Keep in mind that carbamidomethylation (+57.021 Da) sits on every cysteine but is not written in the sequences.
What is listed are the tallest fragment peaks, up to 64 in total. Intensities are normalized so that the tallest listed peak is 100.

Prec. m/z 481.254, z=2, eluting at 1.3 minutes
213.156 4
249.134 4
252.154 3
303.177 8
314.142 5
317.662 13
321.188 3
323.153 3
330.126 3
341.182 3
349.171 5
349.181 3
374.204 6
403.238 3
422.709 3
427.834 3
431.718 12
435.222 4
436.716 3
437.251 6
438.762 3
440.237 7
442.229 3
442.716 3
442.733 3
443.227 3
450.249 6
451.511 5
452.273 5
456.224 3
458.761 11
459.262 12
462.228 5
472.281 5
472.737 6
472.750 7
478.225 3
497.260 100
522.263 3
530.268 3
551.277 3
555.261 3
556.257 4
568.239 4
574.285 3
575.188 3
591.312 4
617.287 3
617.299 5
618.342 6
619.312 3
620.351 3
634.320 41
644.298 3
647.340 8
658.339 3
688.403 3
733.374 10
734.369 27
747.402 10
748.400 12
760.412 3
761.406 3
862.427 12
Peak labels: y4 497.260, y5 634.320, y5^2 317.662, y7 862.427, y7^2 431.718, y6 747.402, y2 303.177, y3 440.237, y6^2 374.204, p-17^2 472.737, y4^2 249.134, y7-18^2 422.709, b5 522.263, y5-17 617.287
Rank 1: VDLHGHQR, probability 0.99
Molecular formula: C40H64N16O12
Monoisotopic mass: 960.4890 Da
Bond coverage: 6 of 7
Measured neutral mass: 960.493 Da
Residues the ladder does not order: Q7-R8

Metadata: Material from Adineta vaga was analysed. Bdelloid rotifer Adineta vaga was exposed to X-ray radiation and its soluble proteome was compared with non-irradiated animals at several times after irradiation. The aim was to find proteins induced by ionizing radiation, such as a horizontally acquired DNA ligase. Sample details: material: whole animal soluble protein extract. The digesting enzyme was trypsin. For these measurements the instrument was timsTOF Pro.